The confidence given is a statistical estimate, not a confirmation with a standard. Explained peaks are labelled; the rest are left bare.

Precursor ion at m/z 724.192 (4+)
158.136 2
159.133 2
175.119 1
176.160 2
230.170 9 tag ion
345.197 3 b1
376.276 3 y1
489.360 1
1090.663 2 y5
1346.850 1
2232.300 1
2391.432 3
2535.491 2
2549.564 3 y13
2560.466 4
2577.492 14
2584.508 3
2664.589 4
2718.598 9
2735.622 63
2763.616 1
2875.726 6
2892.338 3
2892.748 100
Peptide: [TMT6plex]-DLQNFLK[TMT6plex]K[TMT6plex]ENK[TMT6plex]NEK[TMT6plex]
Confidence in the match: 60%
Other contenders: none
Precursor neutral mass: 2892.739 Da

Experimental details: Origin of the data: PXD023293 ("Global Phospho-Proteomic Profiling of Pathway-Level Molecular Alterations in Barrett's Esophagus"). Organism: Homo sapiens. Sample details: material: esophageal biopsy; multiplexed: Barrett's esophagus, paired adjacent normal and non-Barrett's control biopsies. Proteolysis: trypsin. Spectrometer: Q Exactive HF-X. These are deconvoluted peaks, so an ion of higher charge, the precursor included, can appear at its 1+ m/z.